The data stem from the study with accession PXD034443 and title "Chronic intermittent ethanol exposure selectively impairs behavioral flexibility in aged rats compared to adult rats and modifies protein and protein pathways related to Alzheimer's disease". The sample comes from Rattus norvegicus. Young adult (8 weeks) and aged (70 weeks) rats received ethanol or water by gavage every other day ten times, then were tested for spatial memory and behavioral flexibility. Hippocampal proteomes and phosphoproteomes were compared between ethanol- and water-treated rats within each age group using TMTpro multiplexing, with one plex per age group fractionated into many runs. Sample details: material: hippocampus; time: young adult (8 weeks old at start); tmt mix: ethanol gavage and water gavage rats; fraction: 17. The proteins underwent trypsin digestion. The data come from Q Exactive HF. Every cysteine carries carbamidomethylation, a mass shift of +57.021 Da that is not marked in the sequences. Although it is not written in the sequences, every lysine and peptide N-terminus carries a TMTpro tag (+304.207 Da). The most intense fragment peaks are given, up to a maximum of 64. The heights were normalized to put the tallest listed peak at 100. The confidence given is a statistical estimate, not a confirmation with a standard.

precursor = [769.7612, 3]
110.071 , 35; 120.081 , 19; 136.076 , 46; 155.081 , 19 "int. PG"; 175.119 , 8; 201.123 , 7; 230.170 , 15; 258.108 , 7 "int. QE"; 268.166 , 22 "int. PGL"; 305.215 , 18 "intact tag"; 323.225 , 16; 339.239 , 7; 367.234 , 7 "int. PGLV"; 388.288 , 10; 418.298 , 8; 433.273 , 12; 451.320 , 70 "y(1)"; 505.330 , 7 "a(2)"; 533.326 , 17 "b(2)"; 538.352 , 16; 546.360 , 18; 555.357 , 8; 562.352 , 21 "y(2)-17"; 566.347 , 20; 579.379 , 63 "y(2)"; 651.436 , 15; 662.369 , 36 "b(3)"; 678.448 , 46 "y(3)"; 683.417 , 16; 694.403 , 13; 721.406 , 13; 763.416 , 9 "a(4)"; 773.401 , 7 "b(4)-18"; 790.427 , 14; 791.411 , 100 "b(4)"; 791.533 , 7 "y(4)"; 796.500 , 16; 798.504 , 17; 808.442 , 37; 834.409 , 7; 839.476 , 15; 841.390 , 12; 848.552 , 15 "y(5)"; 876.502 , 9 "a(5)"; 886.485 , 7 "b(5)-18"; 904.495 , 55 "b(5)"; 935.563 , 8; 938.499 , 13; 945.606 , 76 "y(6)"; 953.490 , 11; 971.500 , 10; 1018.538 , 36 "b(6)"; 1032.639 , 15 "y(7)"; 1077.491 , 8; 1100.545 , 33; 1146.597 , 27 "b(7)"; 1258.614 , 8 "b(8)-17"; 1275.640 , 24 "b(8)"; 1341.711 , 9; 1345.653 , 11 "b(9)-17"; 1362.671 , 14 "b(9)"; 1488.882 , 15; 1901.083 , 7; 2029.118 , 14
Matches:
  DLEELNQESPGLVQK [98%]
Calculated mass: 2306.2615 Da
Precursor error: +0.1 ppm
Explained intensity: 58%
Cleavages seen: 13 of 14
Neutral mass: 2306.262 Da
Order taken from the database: D1-L2